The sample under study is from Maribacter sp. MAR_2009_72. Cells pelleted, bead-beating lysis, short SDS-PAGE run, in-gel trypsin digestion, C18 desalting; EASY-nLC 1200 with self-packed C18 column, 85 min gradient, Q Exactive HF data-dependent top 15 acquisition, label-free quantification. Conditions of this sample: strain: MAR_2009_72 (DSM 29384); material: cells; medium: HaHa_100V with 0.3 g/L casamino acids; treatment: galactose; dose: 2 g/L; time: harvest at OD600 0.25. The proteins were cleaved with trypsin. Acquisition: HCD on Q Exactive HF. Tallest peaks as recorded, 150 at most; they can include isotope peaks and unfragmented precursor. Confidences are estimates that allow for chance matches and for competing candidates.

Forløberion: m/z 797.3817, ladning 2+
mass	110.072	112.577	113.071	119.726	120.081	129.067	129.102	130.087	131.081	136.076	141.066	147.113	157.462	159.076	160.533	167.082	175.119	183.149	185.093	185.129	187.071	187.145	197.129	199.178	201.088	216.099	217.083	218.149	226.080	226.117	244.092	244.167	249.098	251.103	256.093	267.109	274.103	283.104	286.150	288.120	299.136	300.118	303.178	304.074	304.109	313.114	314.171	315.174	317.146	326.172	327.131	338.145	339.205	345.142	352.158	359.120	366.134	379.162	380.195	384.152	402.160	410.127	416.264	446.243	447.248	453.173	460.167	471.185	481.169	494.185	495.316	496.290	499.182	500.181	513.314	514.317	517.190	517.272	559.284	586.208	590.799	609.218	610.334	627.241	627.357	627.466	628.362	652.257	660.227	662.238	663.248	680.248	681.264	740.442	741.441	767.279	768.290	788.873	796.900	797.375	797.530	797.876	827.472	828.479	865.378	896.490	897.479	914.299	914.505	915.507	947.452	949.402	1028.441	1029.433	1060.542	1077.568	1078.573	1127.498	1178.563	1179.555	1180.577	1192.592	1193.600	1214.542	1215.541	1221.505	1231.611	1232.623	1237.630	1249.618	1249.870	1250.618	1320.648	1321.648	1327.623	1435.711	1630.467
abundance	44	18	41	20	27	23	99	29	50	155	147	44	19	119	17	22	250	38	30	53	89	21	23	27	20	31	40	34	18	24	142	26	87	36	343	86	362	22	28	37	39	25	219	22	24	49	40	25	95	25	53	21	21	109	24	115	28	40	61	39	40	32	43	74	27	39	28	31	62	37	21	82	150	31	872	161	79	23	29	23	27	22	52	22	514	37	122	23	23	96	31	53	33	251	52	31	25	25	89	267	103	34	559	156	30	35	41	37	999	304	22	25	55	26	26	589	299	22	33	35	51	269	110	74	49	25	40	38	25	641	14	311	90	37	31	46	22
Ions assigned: int AG = 129.07, a2 = 131.08, immonium Y = 136.08, b2-H2O = 141.07, b2 = 159.08, y1 = 175.12, int DA = 187.07, int TD = 217.08, int DAG = 244.09, int YS = 251.10, b3-H2O = 256.09, b3 = 274.10, y2-NH3 = 286.15, int TDA = 288.12, y2 = 303.18, a4 = 317.15, b4-H2O = 327.13, int PIQ = 339.21, b4 = 345.14, int DAGD = 359.12, b5-H2O = 384.15, b5 = 402.16, y3 = 416.26, y4-NH3 = 496.29, b6-H2O = 499.18, b6-H2O iso1 = 500.18, y4 = 513.31, y4 iso1 = 514.32, b6 = 517.19, y5-NH3 = 610.33, y5 = 627.36, y5 iso1 = 628.36, a7 = 652.26, b7-H2O = 662.24, b7 = 680.25, y6 = 740.44, y6 iso1 = 741.44, b8 = 767.28, prec-NH3^2+ = 788.87, prec^2+ = 797.38, prec^2+ iso1 = 797.88, y7 = 827.47, y7 iso1 = 828.48, y8-H2O = 896.49, y8-NH3 = 897.48, y8 = 914.51, y8 iso1 = 915.51, y9-NH3 = 1060.54, y9 = 1077.57, y9 iso1 = 1078.57, y10 = 1192.59, y10 iso1 = 1193.60, y11-H2O = 1231.61, y11-H2O iso1 = 1232.62, y11 = 1249.62, y11 iso1 = 1250.62, y12 = 1320.65, y12 iso1 = 1321.65
Ranked matches: {"GTDAGDYSSLNPIQR": "99%"}
Modifications: none; Formula: C66H104N20O26; Calculated monoisotopic mass: 1592.7431 Da; Bonds covered: 13 of 14; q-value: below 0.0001; Protein match: RagB/SusD family nutrient uptake outer membrane protein (V1I91_14015, A0ABU7IW30); Location: 85-99; Precursor neutral mass: 1592.749 Da; Stretches of unproven order: G1-T2